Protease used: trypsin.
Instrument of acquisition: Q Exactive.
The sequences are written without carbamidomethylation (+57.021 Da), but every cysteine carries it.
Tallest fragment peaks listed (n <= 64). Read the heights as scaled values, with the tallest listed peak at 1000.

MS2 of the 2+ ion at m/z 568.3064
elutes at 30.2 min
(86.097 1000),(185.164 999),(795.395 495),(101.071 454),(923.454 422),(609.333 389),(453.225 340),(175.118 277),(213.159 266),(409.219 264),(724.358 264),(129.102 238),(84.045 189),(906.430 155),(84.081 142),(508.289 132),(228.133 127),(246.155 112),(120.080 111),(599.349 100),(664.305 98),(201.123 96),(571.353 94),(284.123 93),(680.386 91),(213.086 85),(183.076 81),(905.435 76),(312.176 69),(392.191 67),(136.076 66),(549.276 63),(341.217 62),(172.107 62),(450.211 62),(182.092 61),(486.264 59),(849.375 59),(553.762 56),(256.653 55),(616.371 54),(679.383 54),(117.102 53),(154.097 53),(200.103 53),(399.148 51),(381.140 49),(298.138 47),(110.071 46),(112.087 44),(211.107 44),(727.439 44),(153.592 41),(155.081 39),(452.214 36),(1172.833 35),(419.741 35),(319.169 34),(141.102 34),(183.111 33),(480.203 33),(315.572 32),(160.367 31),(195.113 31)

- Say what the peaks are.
  - 175.118: y(1) +R
- 246.155: y(2) +A
- 409.219: y(3) +Y
- 508.289: y(4) +V
- 609.333: y(5) +T
- 724.358: y(6) +D
- 795.395: y(7) +A
- 923.454: y(8) +Q
- 213.159: b(2) +IV
- 341.217: b(3) +Q
- 392.191: y(3)-17
- 905.435: y(8)-18
- 906.430: y(8)-17
- 453.225: y(8)-18^2
- 185.164: a(2)
- 172.107: internal QA-28
- 183.111: internal TV-18
- 200.103: internal QA
- 201.123: internal TV
- 228.133: internal VQ
- 84.045: immonium Q-17
- 86.097: immonium L/I
- 101.071: immonium Q
- 112.087: immonium R-17
- 136.076: immonium Y

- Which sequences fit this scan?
  IVQADTVYAR
How sure: 99%
Other candidates: none
Looks chimeric with: RIESIKEGQDVMGSR (3+), giving y(3) 319.169, y(4) 450.211, b(4) 486.264, y(5) 549.276, b(5) 599.349, y(6) 664.305, b(6) 727.439